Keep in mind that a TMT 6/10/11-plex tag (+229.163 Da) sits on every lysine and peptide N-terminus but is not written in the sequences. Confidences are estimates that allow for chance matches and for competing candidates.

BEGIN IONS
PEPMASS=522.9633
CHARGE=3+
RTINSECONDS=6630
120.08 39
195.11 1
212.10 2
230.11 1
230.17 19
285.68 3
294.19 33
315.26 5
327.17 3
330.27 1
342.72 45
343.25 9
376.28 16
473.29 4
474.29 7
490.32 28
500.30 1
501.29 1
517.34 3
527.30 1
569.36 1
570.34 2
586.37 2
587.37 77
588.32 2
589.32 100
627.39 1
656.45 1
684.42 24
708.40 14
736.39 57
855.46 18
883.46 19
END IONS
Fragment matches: immonium F 120.08; PP internal 195.11; PN internal 212.10; whole tag 230.17; y3-17(2+) 285.68; y3(2+) 294.19; a1 315.26; y4(2+) 342.72; b1 343.25; y1 376.28; y2-17 473.29; b2 474.29; y2 490.32; y3-18 569.36; y3-17 570.34; y3 587.37; b3 589.32; y4 684.42; a4 708.40; b4 736.39; a5 855.46; b5 883.46
Proposed sequence: LMDFFPPNK
ID confidence: 99%
Calculated monoisotopic mass: 1565.8682 Da
Precursor mass error: -0.1 ppm
Intensity explained: 97%
Precursor neutral mass: 1565.868 Da

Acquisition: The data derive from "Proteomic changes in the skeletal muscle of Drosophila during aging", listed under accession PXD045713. The biological material was derived from Drosophila melanogaster. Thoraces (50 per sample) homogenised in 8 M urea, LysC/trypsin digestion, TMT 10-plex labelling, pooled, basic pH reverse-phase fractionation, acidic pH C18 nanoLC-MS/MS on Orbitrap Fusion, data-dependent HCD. For digestion, trypsin was used. Run on Orbitrap Fusion, fragmented with HCD.